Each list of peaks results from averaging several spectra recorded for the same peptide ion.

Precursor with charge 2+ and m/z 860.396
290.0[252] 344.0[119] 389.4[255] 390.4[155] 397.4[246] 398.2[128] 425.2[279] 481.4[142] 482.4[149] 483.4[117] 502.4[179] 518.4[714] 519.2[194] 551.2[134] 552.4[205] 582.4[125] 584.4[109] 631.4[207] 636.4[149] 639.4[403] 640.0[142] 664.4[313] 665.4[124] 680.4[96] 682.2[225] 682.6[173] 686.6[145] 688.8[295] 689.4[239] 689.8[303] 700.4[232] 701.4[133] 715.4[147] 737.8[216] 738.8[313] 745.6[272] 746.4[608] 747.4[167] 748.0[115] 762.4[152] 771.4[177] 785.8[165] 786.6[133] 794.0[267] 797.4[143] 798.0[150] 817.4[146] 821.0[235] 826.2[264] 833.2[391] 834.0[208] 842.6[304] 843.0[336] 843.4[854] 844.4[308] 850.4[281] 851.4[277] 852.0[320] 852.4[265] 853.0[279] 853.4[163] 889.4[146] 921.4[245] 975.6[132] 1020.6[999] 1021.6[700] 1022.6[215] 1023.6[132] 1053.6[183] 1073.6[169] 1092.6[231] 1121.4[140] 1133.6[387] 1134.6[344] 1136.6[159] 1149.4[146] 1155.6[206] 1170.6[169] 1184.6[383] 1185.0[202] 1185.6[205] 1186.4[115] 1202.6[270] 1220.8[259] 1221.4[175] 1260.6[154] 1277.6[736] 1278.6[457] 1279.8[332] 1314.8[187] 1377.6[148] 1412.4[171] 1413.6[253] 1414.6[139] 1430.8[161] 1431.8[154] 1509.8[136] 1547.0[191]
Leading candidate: EVDVGSLC[Carbamidomethyl]DNIEVDR, 99%
Modifications: carbamidomethylation on C8
Labelled peaks:
- y3, 389.4
- b4-H2O, 425.2
- b5-H2O, 482.4
- y4, 518.4
- y5, 631.4
- y11^2+, 639.4
- b7, 700.4
- b7 isotope, 701.4
- y6, 745.6
- y13^2+, 746.4
- b9, 975.6
- y8, 1020.6
- y8 isotope, 1021.6
- y9, 1133.6
- y9 isotope, 1134.6
- b11-H2O, 1184.6
- b11, 1202.6
- y10, 1220.8
- y11-NH3, 1260.6
- y11, 1277.6
- y11 isotope, 1278.6
- b13, 1430.8
- b13 isotope, 1431.8

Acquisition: Material from Danio rerio was analysed. MS/MS fragmentation: CID. MS2 resolution: low (0.5 m/z tolerance).